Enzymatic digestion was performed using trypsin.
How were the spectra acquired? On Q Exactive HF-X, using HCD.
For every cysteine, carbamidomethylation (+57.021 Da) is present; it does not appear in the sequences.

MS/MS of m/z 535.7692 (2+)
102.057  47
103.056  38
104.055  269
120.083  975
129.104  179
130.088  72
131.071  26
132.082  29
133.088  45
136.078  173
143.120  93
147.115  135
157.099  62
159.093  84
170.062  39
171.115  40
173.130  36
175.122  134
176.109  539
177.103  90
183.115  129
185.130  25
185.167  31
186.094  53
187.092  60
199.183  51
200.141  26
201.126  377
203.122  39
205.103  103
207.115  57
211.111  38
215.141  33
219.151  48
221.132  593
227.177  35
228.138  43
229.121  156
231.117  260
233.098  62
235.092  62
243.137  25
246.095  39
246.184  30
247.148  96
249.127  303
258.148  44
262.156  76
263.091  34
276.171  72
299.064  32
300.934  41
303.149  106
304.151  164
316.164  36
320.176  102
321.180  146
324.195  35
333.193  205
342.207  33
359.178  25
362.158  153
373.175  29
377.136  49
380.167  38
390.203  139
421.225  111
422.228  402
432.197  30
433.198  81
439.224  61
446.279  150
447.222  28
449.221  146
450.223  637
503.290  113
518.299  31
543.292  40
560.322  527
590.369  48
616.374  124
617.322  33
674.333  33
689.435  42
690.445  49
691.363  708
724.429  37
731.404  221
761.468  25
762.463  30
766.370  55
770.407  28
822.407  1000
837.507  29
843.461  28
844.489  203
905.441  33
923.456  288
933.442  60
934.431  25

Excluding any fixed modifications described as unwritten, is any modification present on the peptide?
None to report.

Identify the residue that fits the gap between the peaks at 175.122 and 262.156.
For a gap of 87.034, the match is serine (S), with residue mass 87.032.

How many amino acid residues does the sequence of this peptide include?
It has 9 residues.

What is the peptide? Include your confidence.
FTMMNLASR
Reliability: 99%
Could also be: none

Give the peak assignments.
y1	175.122
y2	262.156
y3	333.193
y4	446.279
y5	560.322
y6	691.363
y7	822.407
y8	923.456
b2	249.127
b3	380.167
y3-NH3	316.164
y5-NH3	543.292
y6-NH3	674.333
y8-H2O	905.441
b2-H2O	231.117
b3-H2O	362.158
a2	221.132
int LA	185.130
int NL-CO	200.141
int TM-CO	205.103
int NL	228.138
int TM	233.098
int MN	246.095
int MM	263.091
int MNL	359.178
int MMN	377.136
immonium M	104.055
immonium F	120.083

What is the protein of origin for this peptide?
Uncharacterized protein (CKN69_01125, A0A7Z8G6S8, Carnobacterium divergens), residues 6 to 14.

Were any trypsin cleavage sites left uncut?
No.

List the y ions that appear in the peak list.
y1, y2, y3, y4, y5, y6, y7 and y8.

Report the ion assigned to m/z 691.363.
At m/z 691.363 the ion is y6, which denotes the last 6 residues (MNLASR), charge 1+.